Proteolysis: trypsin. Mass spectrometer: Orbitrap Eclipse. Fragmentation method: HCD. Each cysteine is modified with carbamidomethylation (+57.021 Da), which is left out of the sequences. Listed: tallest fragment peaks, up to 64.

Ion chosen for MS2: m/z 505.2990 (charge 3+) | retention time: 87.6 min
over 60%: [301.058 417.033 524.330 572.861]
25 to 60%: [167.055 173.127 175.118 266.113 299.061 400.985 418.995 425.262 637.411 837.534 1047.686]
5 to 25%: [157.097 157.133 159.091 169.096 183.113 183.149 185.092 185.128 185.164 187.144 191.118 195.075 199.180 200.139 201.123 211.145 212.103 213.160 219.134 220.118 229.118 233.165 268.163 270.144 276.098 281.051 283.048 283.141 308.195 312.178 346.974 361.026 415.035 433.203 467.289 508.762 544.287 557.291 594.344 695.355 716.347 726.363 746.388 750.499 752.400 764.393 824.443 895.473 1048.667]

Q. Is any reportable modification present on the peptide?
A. No.

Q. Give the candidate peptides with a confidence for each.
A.
  NPASPPISLLVLHR (99%)

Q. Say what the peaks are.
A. 175.118 y1; 195.075 b2-NH3; 212.103 b2; 266.113 b3-NH3; 283.141 b3; 308.195 int PPI; 312.178 y2; 425.262 y3; 524.330 y4; 572.861 y10++; 637.411 y5; 746.388 b8-H2O; 750.499 y6; 764.393 b8; 837.534 y7

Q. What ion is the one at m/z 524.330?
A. The ion y4 gives the peak at m/z 524.330; it corresponds to the last 4 residues (VLHR), charge 1+.